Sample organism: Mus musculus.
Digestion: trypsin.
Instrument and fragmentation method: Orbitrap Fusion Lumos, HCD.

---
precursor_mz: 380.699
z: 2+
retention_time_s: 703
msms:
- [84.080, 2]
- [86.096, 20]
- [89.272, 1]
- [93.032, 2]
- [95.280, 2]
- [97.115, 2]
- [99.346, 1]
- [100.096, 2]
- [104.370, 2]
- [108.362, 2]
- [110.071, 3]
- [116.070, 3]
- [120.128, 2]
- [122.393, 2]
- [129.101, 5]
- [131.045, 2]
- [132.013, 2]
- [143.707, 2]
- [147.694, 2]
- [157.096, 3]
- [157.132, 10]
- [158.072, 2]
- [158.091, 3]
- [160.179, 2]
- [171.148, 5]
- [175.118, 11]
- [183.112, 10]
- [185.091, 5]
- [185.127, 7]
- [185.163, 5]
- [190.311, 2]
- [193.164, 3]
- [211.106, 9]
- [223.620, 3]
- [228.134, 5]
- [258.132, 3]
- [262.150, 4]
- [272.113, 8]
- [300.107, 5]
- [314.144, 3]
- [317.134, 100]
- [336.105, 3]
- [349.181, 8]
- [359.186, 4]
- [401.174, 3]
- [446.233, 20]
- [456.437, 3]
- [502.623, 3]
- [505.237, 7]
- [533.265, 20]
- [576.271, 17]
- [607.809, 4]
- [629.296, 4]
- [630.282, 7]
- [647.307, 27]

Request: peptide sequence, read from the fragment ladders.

From precursor m/z 380.699 and charge 2+, the neutral mass comes to 759.383 Da.

y ions, from the C-terminus, starting at water plus a proton (19.018):
y1 175.118: +156.100 = R
y2 262.150: +87.032 = S
y3 349.181: +87.031 = S
y4 446.233: +97.052 = P
y5 533.265: +87.032 = S
y6 647.307: +114.042 = N
The gap from the last y ion to the whole peptide (MH+) is 113.08, which corresponds to L/I

Match: LNSPSSR, calculated mass 759.388 Da. Note that the steps do not separate L from I.

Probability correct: 0.99
Explained peaks: 86.096 imm. L/I, 158.091 y1-NH3, 175.118 y1, 211.106 b2-NH3, 223.620 y4^2, 228.134 b2, 258.132 y5-H2O^2, 262.150 y2, 349.181 y3, 446.233 y4, 533.265 y5, 629.296 y6-H2O, 630.282 y6-NH3, 647.307 y6